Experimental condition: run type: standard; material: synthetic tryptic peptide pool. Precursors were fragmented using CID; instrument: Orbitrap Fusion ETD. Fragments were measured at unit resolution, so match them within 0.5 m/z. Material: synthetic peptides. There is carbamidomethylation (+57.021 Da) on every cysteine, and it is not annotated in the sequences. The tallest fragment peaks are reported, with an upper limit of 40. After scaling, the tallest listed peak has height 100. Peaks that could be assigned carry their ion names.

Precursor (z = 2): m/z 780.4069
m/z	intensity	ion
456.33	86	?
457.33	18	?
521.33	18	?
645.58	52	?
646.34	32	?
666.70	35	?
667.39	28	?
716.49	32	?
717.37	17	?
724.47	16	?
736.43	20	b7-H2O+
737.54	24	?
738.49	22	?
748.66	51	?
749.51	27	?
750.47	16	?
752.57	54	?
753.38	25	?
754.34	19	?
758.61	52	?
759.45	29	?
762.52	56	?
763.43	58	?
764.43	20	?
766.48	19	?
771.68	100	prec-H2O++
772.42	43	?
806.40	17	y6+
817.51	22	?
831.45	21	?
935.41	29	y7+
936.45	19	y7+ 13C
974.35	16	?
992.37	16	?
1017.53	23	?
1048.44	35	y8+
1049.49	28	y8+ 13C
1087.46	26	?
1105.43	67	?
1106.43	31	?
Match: LGEVIIEYSFDFK (prob. 50%)